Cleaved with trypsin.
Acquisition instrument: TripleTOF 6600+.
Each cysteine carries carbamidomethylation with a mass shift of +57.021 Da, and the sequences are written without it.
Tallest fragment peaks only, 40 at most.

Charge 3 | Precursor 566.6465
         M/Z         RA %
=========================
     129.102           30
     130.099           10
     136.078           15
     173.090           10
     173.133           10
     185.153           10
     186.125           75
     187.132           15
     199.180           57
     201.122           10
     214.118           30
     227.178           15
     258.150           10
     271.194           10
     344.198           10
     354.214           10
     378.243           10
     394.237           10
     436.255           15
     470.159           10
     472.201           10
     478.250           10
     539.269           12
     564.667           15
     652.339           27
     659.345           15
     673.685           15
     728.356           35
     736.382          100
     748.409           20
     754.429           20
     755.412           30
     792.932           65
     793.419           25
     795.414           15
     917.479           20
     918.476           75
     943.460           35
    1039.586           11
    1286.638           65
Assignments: 436.255 = y4, 728.356 = y6, 943.460 = y8, 1286.638 = y11, 736.382 = y13 2+, 792.932 = y14 2+, 227.178 = b2, 378.243 = b7 2+, 129.102 = y1-H2O, 201.122 = y2-NH3, 199.180 = a2, 186.125 = internal GK, 344.198 = internal PFV, 136.078 = Y immonium
Interpretation: ILGKPFVSQYEFAAK (fairly confident)
Mods: none | Precursor error: -0.7 ppm | Explained intensity: 54% | Precursor neutral mass: 1696.918 Da